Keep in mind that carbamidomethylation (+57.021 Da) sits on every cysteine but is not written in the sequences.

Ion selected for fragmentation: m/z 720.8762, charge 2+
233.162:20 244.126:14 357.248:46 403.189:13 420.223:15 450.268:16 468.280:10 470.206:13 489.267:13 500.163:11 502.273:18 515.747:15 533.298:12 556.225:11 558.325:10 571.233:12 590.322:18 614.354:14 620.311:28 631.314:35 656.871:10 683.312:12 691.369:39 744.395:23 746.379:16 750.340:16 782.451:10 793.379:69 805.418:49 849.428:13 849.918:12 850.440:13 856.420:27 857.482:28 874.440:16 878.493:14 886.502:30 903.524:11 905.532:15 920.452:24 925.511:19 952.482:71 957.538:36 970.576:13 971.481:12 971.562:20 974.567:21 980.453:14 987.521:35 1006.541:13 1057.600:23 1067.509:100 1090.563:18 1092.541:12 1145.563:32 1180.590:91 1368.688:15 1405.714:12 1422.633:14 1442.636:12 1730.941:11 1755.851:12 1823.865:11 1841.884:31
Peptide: FIIDFNTGLTSGR [0.99]
Formula: C65H101N17O20
Calculated mass: 1439.7409 Da
Bond coverage: 8 of 12
Neutral mass: 1439.738 Da
Order not fixed by the main ion series: F1-I2, T10-R13
Ion assignments: y10 = 1067.509; y11 = 1180.590; y9 = 952.482; y8 = 805.418; y7 = 691.369; a2 = 233.162; y6 = 590.322; y4 = 420.223; y4-NH3 = 403.189; b4 = 489.267; y5 = 533.298

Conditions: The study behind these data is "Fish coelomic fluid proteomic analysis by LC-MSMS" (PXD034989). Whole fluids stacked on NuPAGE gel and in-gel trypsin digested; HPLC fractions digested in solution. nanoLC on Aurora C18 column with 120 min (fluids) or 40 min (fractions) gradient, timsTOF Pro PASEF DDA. The digest was prepared with trypsin. What were the spectra measured on? timsTOF Pro.